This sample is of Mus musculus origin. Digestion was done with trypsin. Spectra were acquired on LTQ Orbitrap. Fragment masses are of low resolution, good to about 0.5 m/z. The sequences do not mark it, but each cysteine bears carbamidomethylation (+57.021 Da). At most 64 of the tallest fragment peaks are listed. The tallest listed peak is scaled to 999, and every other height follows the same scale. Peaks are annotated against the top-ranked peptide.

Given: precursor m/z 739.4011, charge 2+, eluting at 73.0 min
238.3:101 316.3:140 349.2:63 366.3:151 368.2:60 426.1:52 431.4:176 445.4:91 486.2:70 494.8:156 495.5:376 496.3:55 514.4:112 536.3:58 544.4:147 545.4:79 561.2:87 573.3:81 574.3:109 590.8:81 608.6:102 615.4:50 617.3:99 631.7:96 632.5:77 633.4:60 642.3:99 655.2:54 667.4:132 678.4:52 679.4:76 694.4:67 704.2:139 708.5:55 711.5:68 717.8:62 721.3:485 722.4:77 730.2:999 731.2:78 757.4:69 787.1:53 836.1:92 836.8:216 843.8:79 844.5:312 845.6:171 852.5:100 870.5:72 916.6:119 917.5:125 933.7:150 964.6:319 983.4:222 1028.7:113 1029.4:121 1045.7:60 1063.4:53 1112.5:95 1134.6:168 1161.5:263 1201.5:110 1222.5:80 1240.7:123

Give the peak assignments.
238.3 → y2
366.3 → y3
495.5 → y4
608.6 → y5
721.3 → y6
964.6 → y8
1063.4 → y9
1134.6 → y10
632.5 → y11^2
514.4 → b5
642.3 → b6
757.4 → b7
870.5 → b8
983.4 → b9
1112.5 → b10
1240.7 → b11
349.2 → y3-NH3
1045.7 → y9-H2O
852.5 → b8-H2O
1222.5 → b11-H2O
316.3 → a3
730.2 → precursor-H2O^2
722.4 → y6+i

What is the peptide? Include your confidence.
1) TLEAVQDLLEQGR(+6.02): 99%

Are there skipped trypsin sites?
No missed sites.

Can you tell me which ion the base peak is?
m/z 730.2 corresponds to precursor-H2O^2, i.e. the whole peptide after loss of water.

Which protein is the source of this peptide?
Fatty acid synthase (Fasn, P19096), residues 430 to 442.

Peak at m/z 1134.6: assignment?
You are looking at y10 at m/z 1134.6, which corresponds to the last 10 residues (AVQDLLEQGR), charge 1+.